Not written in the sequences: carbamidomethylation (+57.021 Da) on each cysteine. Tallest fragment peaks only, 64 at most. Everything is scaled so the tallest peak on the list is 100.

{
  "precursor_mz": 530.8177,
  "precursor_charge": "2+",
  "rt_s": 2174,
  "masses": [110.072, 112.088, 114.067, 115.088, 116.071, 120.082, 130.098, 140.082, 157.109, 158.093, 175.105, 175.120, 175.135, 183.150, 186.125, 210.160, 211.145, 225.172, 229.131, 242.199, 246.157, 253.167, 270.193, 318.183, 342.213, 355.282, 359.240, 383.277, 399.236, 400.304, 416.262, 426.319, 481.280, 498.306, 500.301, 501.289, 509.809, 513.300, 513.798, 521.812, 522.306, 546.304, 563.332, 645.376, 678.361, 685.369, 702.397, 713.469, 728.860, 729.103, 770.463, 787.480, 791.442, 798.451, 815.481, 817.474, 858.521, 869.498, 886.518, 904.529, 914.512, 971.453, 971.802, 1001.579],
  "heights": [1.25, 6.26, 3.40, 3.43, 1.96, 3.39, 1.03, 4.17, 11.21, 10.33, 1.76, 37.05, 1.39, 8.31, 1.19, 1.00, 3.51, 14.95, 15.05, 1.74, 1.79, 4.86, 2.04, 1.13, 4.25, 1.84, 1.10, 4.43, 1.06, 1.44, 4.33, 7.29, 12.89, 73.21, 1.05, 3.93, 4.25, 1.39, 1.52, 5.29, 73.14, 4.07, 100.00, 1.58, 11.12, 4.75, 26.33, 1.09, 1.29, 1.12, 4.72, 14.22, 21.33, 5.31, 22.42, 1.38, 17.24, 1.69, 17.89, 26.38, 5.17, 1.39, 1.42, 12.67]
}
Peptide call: RILDFGLAR
Posterior probability: 99%
Mods: none
Mass error: +1.8 ppm
Cleavages seen: 8 of 8
Protein match: Mitogen-activated protein kinase 11 (MAPK11, Q15759)
Residues whose order the peaks leave open: none
Peak labels:
  112.088 Imm-R-NH3
  120.082 Imm-F
  157.109 y1-H2O
  158.093 y1-NH3
  175.120 y1
  229.131 y2-NH3
  242.199 a2
  246.157 y2
  253.167 b2-NH3
  270.193 b2
  318.183 internal FGL
  342.213 y3-NH3
  355.282 a3
  359.240 y3
  383.277 b3
  399.236 y4-NH3
  416.262 y4
  481.280 b4-NH3
  498.306 b4
  521.812 p-H2O++
  522.306 p-NH3++
  546.304 y5-NH3
  563.332 y5
  645.376 b5
  678.361 y6
  685.369 b6-NH3
  702.397 b6
  787.480 a7
  791.442 y7
  798.451 b7-NH3
  815.481 b7
  858.521 a8
  869.498 b8-NH3
  886.518 b8
  904.529 y8

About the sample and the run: In terms of species, the sample is from Homo sapiens. MS/MS fragmentation: HCD.